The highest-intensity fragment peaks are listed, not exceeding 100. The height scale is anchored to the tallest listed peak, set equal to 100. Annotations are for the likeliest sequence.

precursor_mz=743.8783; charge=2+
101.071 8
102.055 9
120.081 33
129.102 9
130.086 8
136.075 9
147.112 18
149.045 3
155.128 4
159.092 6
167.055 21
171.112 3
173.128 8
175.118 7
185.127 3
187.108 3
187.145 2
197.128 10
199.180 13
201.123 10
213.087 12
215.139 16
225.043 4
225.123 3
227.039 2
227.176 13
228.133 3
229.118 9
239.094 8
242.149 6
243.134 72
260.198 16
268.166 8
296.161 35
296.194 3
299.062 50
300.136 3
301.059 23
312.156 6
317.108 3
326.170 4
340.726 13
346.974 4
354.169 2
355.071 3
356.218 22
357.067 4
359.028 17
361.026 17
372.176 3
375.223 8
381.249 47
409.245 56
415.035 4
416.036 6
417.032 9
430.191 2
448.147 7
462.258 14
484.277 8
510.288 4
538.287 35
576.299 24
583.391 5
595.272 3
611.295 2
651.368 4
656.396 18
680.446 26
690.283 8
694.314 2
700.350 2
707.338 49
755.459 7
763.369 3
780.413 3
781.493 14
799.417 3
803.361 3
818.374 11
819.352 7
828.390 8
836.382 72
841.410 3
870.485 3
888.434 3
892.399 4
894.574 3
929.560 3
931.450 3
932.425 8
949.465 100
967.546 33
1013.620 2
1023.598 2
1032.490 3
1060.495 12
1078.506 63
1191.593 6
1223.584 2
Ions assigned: 147.112 is y1, 260.198 is y2, 375.223 is y3, 462.258 is y4, 576.299 is y5, 707.338 is y6, 354.169 is y6++, 836.382 is y7, 949.465 is y8, 1078.506 is y9, 1191.593 is y10, 296.161 is b3, 409.245 is b4, 538.287 is b5, 651.368 is b6, 780.413 is b7, 129.102 is y1-H2O, 130.086 is y1-NH3, 818.374 is y7-H2O, 819.352 is y7-NH3, 931.450 is y8-H2O, 1060.495 is y9-H2O, 268.166 is a3, 381.249 is a4, 510.288 is a5, 185.127 is int(AL), 199.180 is int(LL-CO), 201.123 is int(DL-CO), 215.139 is int(LE-CO), 225.123 is int(LE-H2O), 227.176 is int(LL), 229.118 is int(DL), 243.134 is int(LE), 317.108 is int(NSD), 356.218 is int(LLE), 372.176 is int(ELE), 430.191 is int(NSDL), 448.147 is int(MNSD), 101.071 is imm. Q, 102.055 is imm. E
Interpretation: [Gln->pyro-Glu]-QALLELEMNSDLK, probability 0.99
Formula: C64H107N15O23S
Monoisotopic mass: 1485.7385 Da
Cleavages seen: 10 of 12
Order not fixed by the main ion series: Q1-L3

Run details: Taxon: Homo sapiens. Fragment ions were generated by HCD.